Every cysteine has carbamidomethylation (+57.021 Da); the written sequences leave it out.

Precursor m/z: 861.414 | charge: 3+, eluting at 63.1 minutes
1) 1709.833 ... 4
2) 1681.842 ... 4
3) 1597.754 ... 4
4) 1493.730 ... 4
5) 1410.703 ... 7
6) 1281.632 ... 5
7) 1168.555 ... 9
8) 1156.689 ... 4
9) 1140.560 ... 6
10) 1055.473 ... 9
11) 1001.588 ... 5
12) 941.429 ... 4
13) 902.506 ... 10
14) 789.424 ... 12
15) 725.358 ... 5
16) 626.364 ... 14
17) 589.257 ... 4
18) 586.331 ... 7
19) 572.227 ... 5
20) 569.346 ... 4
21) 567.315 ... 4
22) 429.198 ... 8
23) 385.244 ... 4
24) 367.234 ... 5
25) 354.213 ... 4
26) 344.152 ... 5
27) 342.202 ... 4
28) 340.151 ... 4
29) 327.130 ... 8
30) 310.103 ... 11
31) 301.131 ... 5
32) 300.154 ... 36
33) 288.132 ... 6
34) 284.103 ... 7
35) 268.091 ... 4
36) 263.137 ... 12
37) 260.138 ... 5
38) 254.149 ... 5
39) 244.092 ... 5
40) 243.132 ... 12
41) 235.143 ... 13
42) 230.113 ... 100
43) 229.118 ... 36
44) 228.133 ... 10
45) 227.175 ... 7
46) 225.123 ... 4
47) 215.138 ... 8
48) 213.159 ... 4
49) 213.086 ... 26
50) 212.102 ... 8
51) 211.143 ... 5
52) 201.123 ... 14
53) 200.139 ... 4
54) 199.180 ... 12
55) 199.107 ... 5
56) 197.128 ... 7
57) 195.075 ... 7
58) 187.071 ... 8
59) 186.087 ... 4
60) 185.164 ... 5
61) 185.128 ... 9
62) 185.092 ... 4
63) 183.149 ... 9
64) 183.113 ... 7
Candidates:
* LDALEPDNRIESEGGLIETWNPN, weak, 60%
Neutral mass: 2581.220 Da
Explained peaks: 230.113 (y2) | 344.152 (y3) | 229.118 (b2) | 300.154 (b3) | 1709.833 (b16) | 212.102 (y2-H2O) | 213.086 (y2-NH3) | 327.130 (y3-NH3) | 1168.555 (b21-NH3²⁺) | 201.123 (a2) | 1681.842 (a16) | 228.133 (int. GGL) | 244.092 (int. EGG) | 429.198 (int. DALE) | 725.358 (int. PDNRIE)

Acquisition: Digested with trypsin. The spectra were recorded with HCD fragmentation.